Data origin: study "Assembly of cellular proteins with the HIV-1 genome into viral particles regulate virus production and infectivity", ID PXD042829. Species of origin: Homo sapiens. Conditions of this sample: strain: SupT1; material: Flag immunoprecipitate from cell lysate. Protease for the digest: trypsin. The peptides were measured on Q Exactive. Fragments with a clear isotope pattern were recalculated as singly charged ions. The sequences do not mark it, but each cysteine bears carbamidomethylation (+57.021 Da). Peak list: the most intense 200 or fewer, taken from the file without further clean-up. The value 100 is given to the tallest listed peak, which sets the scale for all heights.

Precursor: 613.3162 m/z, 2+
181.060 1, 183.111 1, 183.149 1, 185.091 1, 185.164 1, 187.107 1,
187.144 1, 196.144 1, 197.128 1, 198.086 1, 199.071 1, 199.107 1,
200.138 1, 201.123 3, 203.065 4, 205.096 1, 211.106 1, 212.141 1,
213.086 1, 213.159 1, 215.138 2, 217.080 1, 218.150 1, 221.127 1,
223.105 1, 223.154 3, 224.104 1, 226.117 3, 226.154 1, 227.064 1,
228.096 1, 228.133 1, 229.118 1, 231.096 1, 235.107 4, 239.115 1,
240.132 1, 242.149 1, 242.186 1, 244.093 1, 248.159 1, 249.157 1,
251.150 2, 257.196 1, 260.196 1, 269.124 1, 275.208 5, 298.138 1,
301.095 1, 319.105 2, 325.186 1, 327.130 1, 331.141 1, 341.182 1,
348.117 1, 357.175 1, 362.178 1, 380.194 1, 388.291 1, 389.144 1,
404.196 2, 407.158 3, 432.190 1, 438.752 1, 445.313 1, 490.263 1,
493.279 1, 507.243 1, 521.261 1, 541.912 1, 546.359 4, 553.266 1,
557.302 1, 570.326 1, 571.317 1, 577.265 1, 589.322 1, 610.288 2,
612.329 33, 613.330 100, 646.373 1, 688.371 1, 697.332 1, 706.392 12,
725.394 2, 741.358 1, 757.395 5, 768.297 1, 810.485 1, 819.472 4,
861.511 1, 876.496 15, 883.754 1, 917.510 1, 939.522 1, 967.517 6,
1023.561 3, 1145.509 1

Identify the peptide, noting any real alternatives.
1) SDFGLCTGLKK, 99%

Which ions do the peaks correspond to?
b2 = 203.065 | y2-H2O = 257.196 | y2 = 275.208 | internal CTG-H2O = 301.095 | internal CTG = 319.105 | internal GLC = 331.141 | y3 = 388.291 | b4-H2O = 389.144 | b4 = 407.158 | internal GLCT = 432.190 | y8 2+ = 438.752 | y4 = 445.313 | y5 = 546.359 | y6-H2O = 688.371 | y6 = 706.392 | y7 = 819.472 | y8 = 876.496 | y9 = 1023.561

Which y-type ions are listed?
y2, y3, y4, y5, y6, y7, y8 and y9.

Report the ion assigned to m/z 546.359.
Peak at m/z 546.359, assigned y5: the last 5 residues (TGLKK), charge 1+.

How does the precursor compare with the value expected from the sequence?
Expected m/z 613.3159; deviation +0.5 ppm.

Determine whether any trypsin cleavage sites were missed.
1, after K10.